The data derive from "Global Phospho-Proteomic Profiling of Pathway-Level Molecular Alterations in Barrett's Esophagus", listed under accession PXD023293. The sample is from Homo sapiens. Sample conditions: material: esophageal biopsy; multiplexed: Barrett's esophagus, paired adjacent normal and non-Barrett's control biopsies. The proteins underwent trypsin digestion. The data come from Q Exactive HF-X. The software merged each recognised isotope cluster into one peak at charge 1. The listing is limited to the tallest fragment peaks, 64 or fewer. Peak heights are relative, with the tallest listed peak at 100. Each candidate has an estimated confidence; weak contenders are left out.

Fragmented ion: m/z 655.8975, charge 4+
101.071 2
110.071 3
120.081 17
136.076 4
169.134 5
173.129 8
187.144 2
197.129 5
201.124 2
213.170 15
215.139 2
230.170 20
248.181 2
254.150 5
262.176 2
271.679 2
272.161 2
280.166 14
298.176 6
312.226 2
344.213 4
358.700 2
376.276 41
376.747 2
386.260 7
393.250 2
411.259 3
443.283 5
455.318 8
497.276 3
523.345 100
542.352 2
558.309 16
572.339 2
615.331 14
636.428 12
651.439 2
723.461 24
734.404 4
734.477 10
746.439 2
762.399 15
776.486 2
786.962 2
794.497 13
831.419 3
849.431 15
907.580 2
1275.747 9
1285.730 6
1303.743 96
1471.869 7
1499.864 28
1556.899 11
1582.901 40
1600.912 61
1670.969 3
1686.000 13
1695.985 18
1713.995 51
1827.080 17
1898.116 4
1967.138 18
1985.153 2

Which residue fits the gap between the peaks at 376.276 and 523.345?
With a residue mass of 147.068, phenylalanine (F) matches the gap of 147.069.

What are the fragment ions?
120.081 Imm-F, 169.134 internal PV-28, 173.129 internal VT-28, 187.144 internal TL-28, 197.129 internal PV, 201.124 internal VT, 215.139 internal TL, 230.170 cleaved tag, 254.150 internal LAS-18, 262.176 y2^2, 272.161 internal LAS, 280.166 internal PVT-18, 298.176 internal PVT, 344.213 b1, 376.276 y1, 411.259 internal PVTL, 443.283 b2, 455.318 internal PK[TMT6plex], 523.345 y2, 542.352 internal SPK[TMT6plex], 558.309 b3, 615.331 b4, 636.428 y3, 651.439 internal PK[TMT6plex]PV, 723.461 y4, 734.404 a5, 762.399 b5, 776.486 y5-18, 794.497 y5, 831.419 b6-18, 849.431 b6, 907.580 y6, 1275.747 a8, 1285.730 b8-18, 1303.743 b8, 1471.869 a10, 1499.864 b10, 1582.901 b11-18, 1600.912 b11, 1686.000 a12, 1695.985 b12-18, 1713.995 b12, 1827.080 b13, 1898.116 b14, 1967.138 b15-18, 1985.153 b15

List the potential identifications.
[TMT6plex]-NVDGFSPK[TMT6plex]PVTLLASLFK[TMT6plex]
Confidence in the match: confident

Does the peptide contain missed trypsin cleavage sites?
Zero.

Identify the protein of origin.
CCA tRNA nucleotidyltransferase 1, mitochondrial (TRNT1, Q96Q11), residues 284 to 301.

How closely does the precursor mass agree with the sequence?
Theoretical m/z 655.8975; mass error 0.0 ppm.